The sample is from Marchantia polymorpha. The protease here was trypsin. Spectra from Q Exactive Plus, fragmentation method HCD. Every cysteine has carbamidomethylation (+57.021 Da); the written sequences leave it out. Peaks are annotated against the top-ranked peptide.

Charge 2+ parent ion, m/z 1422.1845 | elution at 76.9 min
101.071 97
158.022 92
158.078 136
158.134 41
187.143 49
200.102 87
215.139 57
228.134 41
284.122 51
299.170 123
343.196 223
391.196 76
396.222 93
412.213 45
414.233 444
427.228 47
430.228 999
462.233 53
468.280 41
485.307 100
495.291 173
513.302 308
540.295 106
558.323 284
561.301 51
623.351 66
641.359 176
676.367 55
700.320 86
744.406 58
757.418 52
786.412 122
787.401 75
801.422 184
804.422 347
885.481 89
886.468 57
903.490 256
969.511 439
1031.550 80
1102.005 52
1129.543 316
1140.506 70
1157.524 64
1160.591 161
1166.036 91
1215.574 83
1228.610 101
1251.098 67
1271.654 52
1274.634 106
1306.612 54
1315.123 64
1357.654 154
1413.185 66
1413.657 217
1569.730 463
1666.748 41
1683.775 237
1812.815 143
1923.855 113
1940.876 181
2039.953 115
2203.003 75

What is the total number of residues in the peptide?
25 residues.

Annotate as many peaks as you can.
430.228 y4; 558.323 y5 +K; 744.406 y6 +W; 801.422 y7 +G; 969.511 y9 +PA; 1129.543 y10 +C; 1228.610 y11 +V; 1357.654 y12 +E; 1569.730 y14 +PD; 1683.775 y15 +N; 1812.815 y16 +E; 1940.876 y17 +Q; 2039.953 y18 +V; 2203.003 y19 +Y; 1102.005 y19++; 1166.036 y20++ +Q; 1215.574 y21++ +V; 1251.098 y22++ +A; 1315.123 y23++ +Q; 215.139 b2 +TL; 343.196 b3 +Q; 414.233 b4 +A; 513.302 b5 +V; 641.359 b6 +Q; 804.422 b7 +Y; 903.490 b8 +V; 1031.550 b9 +Q; 1160.591 b10 +E; 1274.634 b11 +N; 1666.748 y15-NH3; 1923.855 y17-NH3; 1157.524 y20-NH3++; 1306.612 y23-NH3++; 396.222 b4-H2O; 495.291 b5-H2O; 623.351 b6-H2O; 786.412 b7-H2O; 787.401 b7-NH3; 885.481 b8-H2O; 886.468 b8-NH3; 187.143 a2; 485.307 a5; 1413.185 prec-H2O++; 1413.657 prec-NH3++; 200.102 internal-QA; 228.134 internal-VQ; 284.122 internal-PGE; 299.170 internal-QAV; 391.196 internal-VQY; 427.228 internal-QAVQ; 462.233 internal-AVQY; 540.295 internal-PAGWK; 101.071 Imm-Q

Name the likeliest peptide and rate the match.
{"TLQAVQYVQENPDEVCPAGWKPGEK": "99%"}

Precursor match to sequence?
m/z calculated: 1422.1871. Resulting error: -1.8 ppm.

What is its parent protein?
thioredoxin-dependent peroxiredoxin (Mp_1g11790, A0AAF6AP48), residues 263 to 287; the same sequence is also encoded elsewhere (other genes: 1).